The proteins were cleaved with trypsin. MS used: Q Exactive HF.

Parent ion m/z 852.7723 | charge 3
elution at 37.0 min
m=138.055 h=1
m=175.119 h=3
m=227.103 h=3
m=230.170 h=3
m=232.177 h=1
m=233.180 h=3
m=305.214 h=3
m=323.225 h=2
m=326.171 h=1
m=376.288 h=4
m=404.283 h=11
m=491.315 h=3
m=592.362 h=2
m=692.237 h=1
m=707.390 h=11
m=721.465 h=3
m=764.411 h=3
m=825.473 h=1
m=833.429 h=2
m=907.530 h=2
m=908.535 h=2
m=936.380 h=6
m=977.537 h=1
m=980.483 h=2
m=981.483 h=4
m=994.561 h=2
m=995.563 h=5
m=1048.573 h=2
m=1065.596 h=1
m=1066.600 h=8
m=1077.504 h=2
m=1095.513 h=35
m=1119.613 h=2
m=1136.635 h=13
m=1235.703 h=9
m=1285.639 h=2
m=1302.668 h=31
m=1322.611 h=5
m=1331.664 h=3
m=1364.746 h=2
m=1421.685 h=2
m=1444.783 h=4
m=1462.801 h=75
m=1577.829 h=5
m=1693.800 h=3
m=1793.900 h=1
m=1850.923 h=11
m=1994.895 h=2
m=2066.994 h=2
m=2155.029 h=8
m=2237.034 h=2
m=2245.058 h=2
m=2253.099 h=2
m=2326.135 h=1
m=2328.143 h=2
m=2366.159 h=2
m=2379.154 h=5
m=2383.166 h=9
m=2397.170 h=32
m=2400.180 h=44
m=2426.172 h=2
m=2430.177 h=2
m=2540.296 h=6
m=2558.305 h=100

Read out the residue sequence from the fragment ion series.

Given a precursor m/z of 852.7723 and a charge of 3+, the neutral mass equals 2555.295 Da.

y series, C-terminal end first, starting from the mass of water plus a proton (19.018):
y1 175.119: +156.101 = R
y3 721.465: +546.346 = a gap (could be K(+304.21) + N, in either order)
y(n) 907.530: +186.065 = a gap (could be W, or A + D, or E + G, in either order)
y(n) 994.561: +87.031 = S
y(n) 1065.596: +71.035 = A
y(n) 1136.635: +71.039 = A
y(n) 1235.703: +99.068 = V
y(n) 1364.746: +129.043 = E
From the final y ion to the full peptide (MH+): 1191.56 = residues left unassigned

Beginning at a proton (1.007), read the b ions from the N-terminus:
b1 404.283: +403.276 = V with the terminal +304.21
b2 491.315: +87.032 = S
b3 592.362: +101.047 = T
b4 707.390: +115.028 = possibly D
b5 764.411: +57.021 = G
b7 980.483: +216.072 = a gap (could be D + T, or E + S, in either order)
b8 1095.513: +115.030 = D

b 1095.513 plus y 1364.746 differs from the neutral mass plus two protons by 97.05 = P

Combined: (+304.21)-VST[gap 115.028]G[gap 216.072]DPEVAAS[gap 186.065][gap 546.346]R. These steps give only the mass of each gap.

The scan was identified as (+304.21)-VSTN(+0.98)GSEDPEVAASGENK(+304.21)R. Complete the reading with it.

115.028 Da is N(+0.98), whose residues add up to 115.027.
216.072 Da is SE, whose residues add up to 216.075.
186.065 Da is GE, whose residues add up to 186.064.
546.346 Da is NK(+304.21), whose residues add up to 546.345.
Peptide mass: 2555.296 Da (calculated).

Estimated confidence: secure
Annotated peaks: 175.119: y(1), 721.465: y(3), 907.530: y(5), 994.561: y(6), 1065.596: y(7), 1136.635: y(8), 1235.703: y(9), 1364.746: y(10), 404.283: b(1), 491.315: b(2), 592.362: b(3), 707.390: b(4), 764.411: b(5), 980.483: b(7), 1095.513: b(8), 977.537: y(6)-NH3, 1048.573: y(7)-NH3, 1119.613: y(8)-NH3, 1444.783: y(11)-NH3, 833.429: b(6)-H2O, 1077.504: b(8)-H2O, 376.288: a(1), 326.171: internal PEV, 305.214: whole tag